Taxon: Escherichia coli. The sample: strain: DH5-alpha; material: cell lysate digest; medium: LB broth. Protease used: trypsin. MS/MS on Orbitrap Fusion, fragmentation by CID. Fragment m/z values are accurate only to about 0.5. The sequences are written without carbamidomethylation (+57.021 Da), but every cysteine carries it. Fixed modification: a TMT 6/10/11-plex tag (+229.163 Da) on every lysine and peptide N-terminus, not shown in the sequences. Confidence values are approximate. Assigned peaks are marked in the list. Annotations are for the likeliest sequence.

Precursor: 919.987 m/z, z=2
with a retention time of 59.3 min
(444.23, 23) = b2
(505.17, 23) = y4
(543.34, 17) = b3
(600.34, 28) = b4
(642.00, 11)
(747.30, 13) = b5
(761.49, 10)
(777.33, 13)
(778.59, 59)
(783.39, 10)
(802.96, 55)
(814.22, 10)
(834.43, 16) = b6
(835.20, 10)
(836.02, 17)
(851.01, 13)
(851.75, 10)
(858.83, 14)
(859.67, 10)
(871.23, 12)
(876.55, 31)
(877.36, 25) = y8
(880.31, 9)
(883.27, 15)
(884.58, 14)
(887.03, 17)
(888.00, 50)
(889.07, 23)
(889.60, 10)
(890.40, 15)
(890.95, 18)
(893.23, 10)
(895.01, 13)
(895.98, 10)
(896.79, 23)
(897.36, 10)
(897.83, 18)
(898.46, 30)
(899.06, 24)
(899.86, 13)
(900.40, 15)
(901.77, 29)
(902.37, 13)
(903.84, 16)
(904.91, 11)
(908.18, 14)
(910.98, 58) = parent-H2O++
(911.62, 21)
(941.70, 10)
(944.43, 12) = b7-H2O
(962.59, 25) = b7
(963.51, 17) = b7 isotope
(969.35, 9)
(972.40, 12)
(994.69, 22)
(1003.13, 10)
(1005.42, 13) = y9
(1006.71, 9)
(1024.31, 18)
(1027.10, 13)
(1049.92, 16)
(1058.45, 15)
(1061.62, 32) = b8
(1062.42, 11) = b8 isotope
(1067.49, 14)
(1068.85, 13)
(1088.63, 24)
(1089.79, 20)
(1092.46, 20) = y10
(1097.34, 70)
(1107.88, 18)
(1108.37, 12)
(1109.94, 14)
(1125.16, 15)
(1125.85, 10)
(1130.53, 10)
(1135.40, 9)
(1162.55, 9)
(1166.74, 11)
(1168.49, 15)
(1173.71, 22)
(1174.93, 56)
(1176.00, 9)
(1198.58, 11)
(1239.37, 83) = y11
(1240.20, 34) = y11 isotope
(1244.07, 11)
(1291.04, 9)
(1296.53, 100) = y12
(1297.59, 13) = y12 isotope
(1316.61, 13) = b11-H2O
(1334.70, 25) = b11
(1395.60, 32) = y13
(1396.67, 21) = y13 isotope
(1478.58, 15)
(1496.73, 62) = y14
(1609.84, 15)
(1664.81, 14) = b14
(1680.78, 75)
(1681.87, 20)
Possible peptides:
  LTVGFSQVGSESGWR: very strong, 99%
Modifications: only the fixed ones
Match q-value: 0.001
Protein match: Galactofuranose-binding protein YtfQ (ytfQ, P39325)
Residues: 24-38
Organism: Escherichia coli
Measured neutral mass: 1837.959 Da
Termini: one end was not made by the enzyme
Stretches of unproven order: G9-E11, S12-W14